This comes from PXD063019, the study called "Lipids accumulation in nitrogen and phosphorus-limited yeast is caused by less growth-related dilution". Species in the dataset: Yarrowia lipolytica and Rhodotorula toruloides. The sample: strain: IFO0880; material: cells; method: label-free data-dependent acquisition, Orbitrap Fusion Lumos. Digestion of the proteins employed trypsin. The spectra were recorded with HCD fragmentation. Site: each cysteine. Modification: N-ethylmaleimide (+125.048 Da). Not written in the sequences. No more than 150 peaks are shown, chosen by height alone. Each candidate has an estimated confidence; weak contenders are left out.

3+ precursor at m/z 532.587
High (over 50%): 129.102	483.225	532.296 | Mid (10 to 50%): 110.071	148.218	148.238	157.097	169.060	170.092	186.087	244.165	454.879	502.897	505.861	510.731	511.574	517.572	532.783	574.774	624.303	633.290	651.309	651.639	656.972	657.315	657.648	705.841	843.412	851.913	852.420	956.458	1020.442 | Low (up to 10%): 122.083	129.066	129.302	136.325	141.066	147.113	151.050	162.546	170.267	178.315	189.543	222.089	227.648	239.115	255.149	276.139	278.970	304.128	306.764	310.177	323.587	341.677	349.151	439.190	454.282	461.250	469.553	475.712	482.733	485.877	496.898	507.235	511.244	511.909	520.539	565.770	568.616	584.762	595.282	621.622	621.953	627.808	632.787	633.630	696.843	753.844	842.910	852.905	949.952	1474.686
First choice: GQYVKPEDM[+15.9949]AGTQR, probability 90%
Theoretical neutral mass: 1594.7410 Da; Explained intensity: 19%; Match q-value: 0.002; Measured neutral mass: 1594.739 Da; Order taken from the database: G1-Q2, P6-A10, G11-R14
Peak annotations: 461.250 = y4, 1020.442 = y9, 510.731 = y9²⁺, 574.774 = y10²⁺ +K, 624.303 = y11²⁺ +V, 705.841 = y12²⁺ +Y, 186.087 = b2 +GQ, 349.151 = b3 +Y, 565.770 = y10-H2O²⁺, 696.843 = y12-H2O²⁺, 169.060 = b2-NH3